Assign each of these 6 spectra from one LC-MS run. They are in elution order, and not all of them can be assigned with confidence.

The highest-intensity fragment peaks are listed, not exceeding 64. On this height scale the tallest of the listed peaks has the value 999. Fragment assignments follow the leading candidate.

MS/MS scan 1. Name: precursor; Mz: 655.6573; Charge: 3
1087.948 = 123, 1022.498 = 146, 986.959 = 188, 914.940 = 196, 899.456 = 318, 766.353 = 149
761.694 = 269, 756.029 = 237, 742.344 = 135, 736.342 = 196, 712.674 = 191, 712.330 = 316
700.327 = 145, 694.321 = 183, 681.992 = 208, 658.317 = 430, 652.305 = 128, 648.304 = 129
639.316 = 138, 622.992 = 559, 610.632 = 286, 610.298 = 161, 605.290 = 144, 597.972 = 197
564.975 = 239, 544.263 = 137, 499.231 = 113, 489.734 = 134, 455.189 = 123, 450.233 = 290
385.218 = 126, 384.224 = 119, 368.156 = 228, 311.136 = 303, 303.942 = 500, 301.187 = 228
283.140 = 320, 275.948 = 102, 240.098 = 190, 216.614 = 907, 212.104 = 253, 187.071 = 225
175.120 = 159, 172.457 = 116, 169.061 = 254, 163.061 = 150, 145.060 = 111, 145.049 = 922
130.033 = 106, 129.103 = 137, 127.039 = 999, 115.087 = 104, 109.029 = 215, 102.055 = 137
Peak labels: -
First choice: none found

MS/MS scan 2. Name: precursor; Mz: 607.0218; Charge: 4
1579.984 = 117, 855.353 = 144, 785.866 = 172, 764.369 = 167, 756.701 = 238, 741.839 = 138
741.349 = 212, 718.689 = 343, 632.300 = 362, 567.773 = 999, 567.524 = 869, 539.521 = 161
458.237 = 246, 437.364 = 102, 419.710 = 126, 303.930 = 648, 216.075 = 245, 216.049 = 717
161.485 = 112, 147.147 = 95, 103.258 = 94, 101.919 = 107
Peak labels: -
First choice: no peptide assigned

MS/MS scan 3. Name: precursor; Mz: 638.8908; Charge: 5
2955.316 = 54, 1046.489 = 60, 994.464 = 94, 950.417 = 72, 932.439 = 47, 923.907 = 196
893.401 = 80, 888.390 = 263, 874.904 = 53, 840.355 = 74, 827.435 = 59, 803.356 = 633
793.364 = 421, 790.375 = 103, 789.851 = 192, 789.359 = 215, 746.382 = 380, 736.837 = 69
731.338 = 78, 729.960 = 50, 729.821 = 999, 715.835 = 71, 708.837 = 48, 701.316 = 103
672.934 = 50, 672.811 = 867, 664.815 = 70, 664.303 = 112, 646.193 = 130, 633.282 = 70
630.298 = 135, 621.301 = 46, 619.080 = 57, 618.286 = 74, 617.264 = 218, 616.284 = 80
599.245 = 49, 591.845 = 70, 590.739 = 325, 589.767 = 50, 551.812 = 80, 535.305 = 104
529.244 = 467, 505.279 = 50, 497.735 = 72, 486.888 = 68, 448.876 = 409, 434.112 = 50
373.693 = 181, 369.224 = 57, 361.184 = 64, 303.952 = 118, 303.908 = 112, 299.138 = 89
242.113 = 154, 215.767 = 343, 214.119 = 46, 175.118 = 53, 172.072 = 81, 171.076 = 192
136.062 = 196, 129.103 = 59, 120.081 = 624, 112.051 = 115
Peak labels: -
First choice: unknown

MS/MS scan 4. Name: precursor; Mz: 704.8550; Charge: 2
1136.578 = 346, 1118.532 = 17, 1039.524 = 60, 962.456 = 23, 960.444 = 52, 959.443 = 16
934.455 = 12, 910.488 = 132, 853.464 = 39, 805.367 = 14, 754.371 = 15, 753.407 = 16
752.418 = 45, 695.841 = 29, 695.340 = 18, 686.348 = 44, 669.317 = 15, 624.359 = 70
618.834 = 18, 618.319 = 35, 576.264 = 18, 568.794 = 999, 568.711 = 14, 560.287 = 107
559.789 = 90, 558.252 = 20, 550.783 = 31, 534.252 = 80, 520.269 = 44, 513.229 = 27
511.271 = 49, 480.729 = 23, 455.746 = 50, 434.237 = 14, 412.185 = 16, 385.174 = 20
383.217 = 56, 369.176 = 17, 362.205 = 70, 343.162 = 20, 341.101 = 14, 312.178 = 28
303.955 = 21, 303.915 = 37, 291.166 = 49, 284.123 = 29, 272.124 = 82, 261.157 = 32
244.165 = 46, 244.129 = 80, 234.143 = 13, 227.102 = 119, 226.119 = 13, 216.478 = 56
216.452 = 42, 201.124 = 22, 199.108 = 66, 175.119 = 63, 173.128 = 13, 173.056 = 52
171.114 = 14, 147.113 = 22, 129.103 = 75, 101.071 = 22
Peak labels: -
First choice: no peptide assigned

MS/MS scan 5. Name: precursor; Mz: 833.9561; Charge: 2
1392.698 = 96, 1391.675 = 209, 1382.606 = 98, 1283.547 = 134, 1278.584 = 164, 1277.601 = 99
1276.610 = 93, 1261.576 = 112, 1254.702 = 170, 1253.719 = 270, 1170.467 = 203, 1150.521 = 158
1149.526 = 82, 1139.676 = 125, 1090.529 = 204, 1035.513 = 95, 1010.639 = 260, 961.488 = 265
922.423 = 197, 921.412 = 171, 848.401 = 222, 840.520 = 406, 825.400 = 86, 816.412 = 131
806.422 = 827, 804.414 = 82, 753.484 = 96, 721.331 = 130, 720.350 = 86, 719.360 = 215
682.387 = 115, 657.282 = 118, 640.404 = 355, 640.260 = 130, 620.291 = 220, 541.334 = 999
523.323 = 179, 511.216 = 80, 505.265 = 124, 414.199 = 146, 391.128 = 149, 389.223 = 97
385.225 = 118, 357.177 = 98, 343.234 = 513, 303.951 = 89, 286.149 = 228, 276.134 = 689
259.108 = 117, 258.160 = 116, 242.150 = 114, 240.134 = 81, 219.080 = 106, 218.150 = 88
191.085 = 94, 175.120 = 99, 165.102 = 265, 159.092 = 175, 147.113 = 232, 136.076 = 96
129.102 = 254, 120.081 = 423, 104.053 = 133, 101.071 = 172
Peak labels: -
First choice: unidentified

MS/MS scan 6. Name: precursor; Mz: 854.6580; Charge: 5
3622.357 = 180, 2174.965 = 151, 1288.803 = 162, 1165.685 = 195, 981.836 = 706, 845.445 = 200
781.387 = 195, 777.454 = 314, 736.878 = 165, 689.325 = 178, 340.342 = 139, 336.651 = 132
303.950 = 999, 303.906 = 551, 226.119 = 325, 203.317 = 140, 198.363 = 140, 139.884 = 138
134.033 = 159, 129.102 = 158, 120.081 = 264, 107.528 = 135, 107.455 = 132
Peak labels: -
First choice: unassigned

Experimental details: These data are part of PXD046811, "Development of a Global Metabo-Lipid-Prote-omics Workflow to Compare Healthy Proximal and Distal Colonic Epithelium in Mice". Sampled organism(s): Mus musculus. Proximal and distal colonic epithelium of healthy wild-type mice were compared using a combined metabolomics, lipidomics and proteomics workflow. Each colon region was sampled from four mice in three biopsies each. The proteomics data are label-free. Sample conditions: genotype: wild type; health: healthy. The digesting enzyme was trypsin. Spectra were acquired by HCD fragmentation; the instrument was Q Exactive HF-X.